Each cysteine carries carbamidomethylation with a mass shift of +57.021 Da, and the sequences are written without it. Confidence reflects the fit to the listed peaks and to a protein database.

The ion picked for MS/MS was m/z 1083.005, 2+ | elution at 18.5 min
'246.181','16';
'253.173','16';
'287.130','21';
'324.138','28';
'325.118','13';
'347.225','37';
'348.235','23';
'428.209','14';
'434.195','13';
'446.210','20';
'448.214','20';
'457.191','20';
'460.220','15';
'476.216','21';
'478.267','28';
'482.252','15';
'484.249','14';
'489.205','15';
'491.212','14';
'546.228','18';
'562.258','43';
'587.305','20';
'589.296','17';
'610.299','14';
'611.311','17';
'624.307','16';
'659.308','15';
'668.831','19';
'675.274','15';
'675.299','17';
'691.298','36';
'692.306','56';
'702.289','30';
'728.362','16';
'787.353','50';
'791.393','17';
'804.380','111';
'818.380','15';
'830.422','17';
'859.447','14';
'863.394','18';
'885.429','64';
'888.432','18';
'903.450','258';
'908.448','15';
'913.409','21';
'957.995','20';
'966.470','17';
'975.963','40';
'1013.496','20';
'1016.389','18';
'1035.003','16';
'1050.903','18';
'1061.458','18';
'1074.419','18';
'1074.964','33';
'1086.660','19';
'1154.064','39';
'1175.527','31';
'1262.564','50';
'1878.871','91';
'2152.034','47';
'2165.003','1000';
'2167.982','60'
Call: TNAFGAELVSSSDGTSYMVTK, 99%
Elemental formula: C92H145N23O35S; Theoretical neutral mass: 2163.9994 Da; Intensity explained: 66%; Backbone bonds with an ion: 11 of 20; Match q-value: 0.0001; From protein: Type II and III secretion system protein (Amuc_1638, B2UM14); Observed mass: 2163.995 Da; Order not fixed by the main ion series: T1-A3, S11-T15, S16-Y17, V19-K21
Marked peaks: parent 2165.003, b(9) 903.450, b(8) 804.380, y(18) 1878.871, b(9)-H2O 885.429, y(12) 1262.564, b(8)-NH3 787.353, b(6) 562.258, y(3) 347.225, b(7) 691.298, y(11) 1175.527, y(4) 478.267, b(3) 287.130, y(19)-H2O++ 966.470, y(6) 728.362, y(5)-NH3 624.307, b(5) 491.212, b(4) 434.195

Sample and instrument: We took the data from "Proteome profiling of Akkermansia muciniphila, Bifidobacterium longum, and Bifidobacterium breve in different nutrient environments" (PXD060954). Organism(s): Akkermansia muciniphila ATCC BAA-835. Experimental condition: strain: ATCC BAA-835; treatment: monoculture; medium: BHI base medium; material: cell pellet; time: 24 h. The proteins were cleaved with trypsin. These spectra were measured on timsTOF Pro.